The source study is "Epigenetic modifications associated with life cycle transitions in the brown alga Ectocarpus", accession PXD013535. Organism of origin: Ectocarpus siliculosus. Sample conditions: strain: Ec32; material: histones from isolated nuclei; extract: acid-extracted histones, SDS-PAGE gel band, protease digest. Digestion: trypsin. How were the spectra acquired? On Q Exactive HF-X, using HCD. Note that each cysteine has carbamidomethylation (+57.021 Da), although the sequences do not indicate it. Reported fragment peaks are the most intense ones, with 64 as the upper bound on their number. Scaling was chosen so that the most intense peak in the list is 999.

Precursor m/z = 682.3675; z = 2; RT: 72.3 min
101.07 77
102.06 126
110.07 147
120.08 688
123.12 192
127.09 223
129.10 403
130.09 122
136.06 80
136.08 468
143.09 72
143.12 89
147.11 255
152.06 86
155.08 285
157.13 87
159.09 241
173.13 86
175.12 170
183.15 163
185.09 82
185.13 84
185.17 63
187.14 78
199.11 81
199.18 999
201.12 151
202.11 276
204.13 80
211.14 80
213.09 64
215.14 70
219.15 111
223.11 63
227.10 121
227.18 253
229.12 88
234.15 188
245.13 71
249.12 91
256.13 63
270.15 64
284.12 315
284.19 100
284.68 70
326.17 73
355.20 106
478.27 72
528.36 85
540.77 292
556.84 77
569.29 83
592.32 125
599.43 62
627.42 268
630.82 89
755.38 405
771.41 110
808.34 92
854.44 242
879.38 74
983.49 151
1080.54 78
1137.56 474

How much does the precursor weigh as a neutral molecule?
The value is 1362.720 Da, the product of (m/z − 1.00728) and 2.

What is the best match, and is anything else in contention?
LIGPEVYNMLSK - very strong

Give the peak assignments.
immonium E 102.06
y1-H2O 129.10
y1-NH3 130.09
immonium Y 136.08
y1 147.11
a2 199.18
b2 227.18
y2 234.15
internal GPE 284.12
internal PEV 326.17
y4 478.27
y9^2+ 540.77
y10^2+ 569.29
y5 592.32
y6 755.38
y7 854.44
y8 983.49
y9 1080.54
y10 1137.56

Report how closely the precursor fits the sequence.
Using the theoretical m/z of 682.3681, one obtains an error of -0.9 ppm.

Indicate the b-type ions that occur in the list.
b2.